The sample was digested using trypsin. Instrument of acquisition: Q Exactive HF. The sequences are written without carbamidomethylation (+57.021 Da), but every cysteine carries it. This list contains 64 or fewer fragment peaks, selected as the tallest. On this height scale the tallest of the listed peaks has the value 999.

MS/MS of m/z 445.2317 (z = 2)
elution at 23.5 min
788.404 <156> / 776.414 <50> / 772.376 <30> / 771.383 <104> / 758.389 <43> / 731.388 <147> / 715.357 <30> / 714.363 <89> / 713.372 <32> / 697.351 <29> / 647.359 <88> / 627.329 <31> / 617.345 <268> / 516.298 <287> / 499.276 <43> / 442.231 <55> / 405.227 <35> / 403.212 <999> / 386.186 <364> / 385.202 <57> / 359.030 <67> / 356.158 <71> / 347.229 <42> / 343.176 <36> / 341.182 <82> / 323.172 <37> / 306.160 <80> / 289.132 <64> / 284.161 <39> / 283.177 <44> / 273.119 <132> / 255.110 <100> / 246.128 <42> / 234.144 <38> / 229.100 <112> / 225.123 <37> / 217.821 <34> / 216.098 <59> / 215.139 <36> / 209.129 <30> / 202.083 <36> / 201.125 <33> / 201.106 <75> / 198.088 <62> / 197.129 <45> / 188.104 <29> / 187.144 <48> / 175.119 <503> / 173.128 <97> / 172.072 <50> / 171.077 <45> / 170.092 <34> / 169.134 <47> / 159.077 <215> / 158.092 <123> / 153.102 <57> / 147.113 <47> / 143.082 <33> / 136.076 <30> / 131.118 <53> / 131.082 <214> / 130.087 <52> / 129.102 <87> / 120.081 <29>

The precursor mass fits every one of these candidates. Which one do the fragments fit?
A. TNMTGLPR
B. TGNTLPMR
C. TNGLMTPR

Chosen: B (TGNTLPMR).

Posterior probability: 99%
Marked peaks: 131.082: a2; 158.092: y1-17; 159.077: b2; 172.072: int. GN; 175.119: y1; 187.144: int. TL-28; 188.104: int. NT-28; 197.129: int. TL-18; 198.088: int. NT-18; 201.106: int. PM-28; 215.139: int. TL; 216.098: int. NT; 229.100: int. PM; 255.110: b3-18; 273.119: b3; 289.132: y2-17; 306.160: y2; 356.158: b4-18; 385.202: y3-18; 386.186: y3-17; 403.212: y3; 499.276: y4-17; 516.298: y4; 617.345: y5; 713.372: y6-18; 714.363: y6-17; 731.388: y6; 771.383: y7-17; 788.404: y7